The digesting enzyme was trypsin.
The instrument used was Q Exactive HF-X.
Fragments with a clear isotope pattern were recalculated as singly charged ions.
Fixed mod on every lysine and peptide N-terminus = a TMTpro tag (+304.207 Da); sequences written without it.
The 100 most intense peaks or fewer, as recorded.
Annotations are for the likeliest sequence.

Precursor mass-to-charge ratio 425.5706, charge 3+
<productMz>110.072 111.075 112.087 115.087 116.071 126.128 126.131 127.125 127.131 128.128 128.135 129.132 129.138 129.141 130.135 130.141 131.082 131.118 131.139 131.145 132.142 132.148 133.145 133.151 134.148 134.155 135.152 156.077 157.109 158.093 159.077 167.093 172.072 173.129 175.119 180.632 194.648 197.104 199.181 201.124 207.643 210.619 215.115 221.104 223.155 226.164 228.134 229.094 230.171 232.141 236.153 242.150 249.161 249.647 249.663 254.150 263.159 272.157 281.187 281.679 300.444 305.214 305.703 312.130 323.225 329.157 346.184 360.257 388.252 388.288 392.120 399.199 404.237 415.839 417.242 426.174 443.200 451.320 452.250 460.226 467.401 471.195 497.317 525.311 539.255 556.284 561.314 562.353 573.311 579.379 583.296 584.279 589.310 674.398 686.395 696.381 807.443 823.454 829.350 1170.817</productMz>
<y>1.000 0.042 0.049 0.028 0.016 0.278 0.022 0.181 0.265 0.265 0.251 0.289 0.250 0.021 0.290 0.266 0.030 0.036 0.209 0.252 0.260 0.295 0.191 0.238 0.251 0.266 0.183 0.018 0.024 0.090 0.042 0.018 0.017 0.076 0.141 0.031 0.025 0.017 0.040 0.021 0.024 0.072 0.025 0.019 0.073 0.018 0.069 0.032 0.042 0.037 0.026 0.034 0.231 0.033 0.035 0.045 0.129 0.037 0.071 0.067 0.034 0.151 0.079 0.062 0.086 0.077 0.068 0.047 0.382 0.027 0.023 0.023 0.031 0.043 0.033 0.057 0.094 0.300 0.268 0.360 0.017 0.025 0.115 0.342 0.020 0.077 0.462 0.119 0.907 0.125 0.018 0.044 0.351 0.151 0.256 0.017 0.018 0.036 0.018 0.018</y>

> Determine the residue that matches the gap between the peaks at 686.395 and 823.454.
With a residue mass of 137.059, histidine (H) matches the gap of 137.059.

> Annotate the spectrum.
110.072 imm(H) | 111.075 imm(H) isotope | 112.087 imm(R-NH3) | 126.128 reporter | 126.131 reporter | 127.125 reporter | 127.131 reporter | 128.128 reporter | 128.135 reporter | 129.132 reporter | 129.138 reporter | 129.141 reporter | 130.135 reporter | 130.141 reporter | 131.139 reporter | 131.145 reporter | 132.142 reporter | 132.148 reporter | 133.145 reporter | 133.151 reporter | 134.148 reporter | 134.155 reporter | 135.152 reporter | 157.109 y1-H2O | 158.093 y1-NH3 | 172.072 int(NG) | 175.119 y1 | 215.115 y2-NH3 | 228.134 int(LN) | 229.094 int(NN) | 232.141 y2 | 305.214 whole tag | 329.157 y3-NH3 | 346.184 y3 | 399.199 int(LNNG) | 404.237 prec-CH4SO³⁺ | 443.200 y4-NH3 | 452.250 b1 | 460.226 y4 | 525.311 b2-CH4SO | 556.284 y5-NH3 | 561.314 a2 | 573.311 y5 | 589.310 b2 | 674.398 a3 | 686.395 y6 | 823.454 y7

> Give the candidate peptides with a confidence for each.
M(+15.99)HILNNGR
Chance of being right: 0.99

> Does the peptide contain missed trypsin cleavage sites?
None present.

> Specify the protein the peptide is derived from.
Very long-chain specific acyl-CoA dehydrogenase, mitochondrial (ACADVL, P49748), residues 334 to 341.

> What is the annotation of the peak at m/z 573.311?
The m/z 573.311 peak is y5, meaning the last 5 residues (LNNGR), charge 1+.

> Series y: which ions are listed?
y1, y2, y3, y4, y5, y6 and y7.